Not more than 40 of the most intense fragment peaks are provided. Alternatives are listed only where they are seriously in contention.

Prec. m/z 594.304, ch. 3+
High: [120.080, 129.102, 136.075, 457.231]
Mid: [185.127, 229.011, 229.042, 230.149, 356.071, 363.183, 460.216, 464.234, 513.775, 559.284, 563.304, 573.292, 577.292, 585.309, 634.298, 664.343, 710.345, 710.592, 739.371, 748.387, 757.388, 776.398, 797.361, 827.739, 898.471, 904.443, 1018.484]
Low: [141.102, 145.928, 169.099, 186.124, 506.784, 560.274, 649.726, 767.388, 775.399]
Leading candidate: K[Carbamidomethyl]STGGAPTFNVTVTKTD
Certainty: 0.30
Also possible: [Carbamidomethyl]-KSTGGAPTFNVTVTKTD (0.30)
The peaks do not settle the modification site.
Precursor neutral mass: 1779.890 Da
Ion assignments (best match):
- 120.080: imm(F)
- 363.183: y3
- 460.216: int(PTFN)
- 464.234: y4
- 559.284: b6
- 563.304: y5
- 664.343: y6
- 739.371: b8-H2O
- 757.388: b8
- 904.443: b9
- 1018.484: b10

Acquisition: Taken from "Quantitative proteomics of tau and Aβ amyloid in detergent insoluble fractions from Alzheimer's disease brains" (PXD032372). Biological source: Homo sapiens. Recorded for this sample: material: frontal cortex; clinical group: Alzheimer's disease. Cleaved with Lys-N. Mass spectrometer: Orbitrap Eclipse. Fragmentation method: HCD.